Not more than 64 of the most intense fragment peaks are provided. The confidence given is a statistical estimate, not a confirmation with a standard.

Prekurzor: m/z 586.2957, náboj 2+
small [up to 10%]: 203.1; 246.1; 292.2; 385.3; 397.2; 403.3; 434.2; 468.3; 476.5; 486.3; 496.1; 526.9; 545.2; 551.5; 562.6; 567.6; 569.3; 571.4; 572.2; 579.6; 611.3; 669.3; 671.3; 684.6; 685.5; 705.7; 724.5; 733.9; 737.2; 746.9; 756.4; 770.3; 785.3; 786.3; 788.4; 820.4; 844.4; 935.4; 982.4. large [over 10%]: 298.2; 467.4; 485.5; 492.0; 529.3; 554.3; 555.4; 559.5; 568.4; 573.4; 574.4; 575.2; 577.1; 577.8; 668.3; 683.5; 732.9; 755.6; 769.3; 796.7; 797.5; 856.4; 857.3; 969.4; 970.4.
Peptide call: TTLSTGDVSYK 90%; TTISTGDVSYK 10%
Modifications: none
Elemental formula: C50H82N12O20
Intensity explained: 40%
Bonds covered: 7 of 10
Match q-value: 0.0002
Order not fixed by the main ion series: S9-K11
Ion assignments under the best match: b2 203.1, y2-18 292.2, b3-18 298.2, y3 397.2, b4 403.3, y9^2+ 485.5, y4 496.1, p-18^2+ 577.1, y5 611.3, y6 668.3, y6 iso1 669.3, y7 769.3, y7 iso1 770.3, b9-18 844.4, y8 856.4, y8 iso1 857.3, y9 969.4, y9 iso1 970.4

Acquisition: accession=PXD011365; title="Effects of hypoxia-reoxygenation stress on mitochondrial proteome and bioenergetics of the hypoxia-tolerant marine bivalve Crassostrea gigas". Species of origin: Magallana gigas. Sample details: material: gill mitochondria; extract: phosphoprotein-enriched mitochondrial proteins. Digestion enzyme: trypsin. Fragment masses are of low resolution, good to about 0.5 m/z.